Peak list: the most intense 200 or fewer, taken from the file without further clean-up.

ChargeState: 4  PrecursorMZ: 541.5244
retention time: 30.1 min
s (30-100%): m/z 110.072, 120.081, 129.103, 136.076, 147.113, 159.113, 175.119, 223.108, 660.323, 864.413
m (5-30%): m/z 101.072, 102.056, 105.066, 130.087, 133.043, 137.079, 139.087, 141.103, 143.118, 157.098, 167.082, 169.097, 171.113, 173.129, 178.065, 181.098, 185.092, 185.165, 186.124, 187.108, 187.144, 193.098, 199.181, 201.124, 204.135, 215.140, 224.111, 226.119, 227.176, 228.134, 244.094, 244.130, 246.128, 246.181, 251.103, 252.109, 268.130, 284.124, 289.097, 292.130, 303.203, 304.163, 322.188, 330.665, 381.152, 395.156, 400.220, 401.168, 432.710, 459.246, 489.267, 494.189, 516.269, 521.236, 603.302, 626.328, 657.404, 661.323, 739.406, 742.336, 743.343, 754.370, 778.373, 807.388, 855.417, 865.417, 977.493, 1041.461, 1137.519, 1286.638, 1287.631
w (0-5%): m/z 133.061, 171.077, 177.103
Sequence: [Carbamidomethyl]-VSYQDKVPSTDFLHNEVK
ID confidence: 0.65
Lower-ranked matches: VSYQDK[Carbamidomethyl]VPSTDFLHNEVK (confidence 0.10); VSYQD[Carbamidomethyl]KVPSTDFLHNEVK (confidence 0.05)
The peaks do not settle the modification site.
Assigned peaks (best match):
imm Q 101.072
imm E 102.056
imm H 110.072
imm F 120.081
a1 129.103
y1-NH3 130.087
imm Y 136.076
imm Y isotope 137.079
y1 147.113
b1 157.098
b2-H2O 226.119
b2 244.130
y2 246.181
internal HNE 381.152
internal PSTD 401.168
y4 489.267
internal SYQD 494.189
y5 626.328
internal PSTDFL 661.323
y6 739.406
b6 778.373
y11 1286.638
y11 isotope 1287.631

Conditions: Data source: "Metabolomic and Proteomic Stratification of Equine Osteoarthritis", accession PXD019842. In terms of species, the sample is from Equus caballus. Sample details: material: synovial fluid; extract: native (no depletion). Proteolysis was carried out with trypsin. The instrument in this experiment was Q Exactive.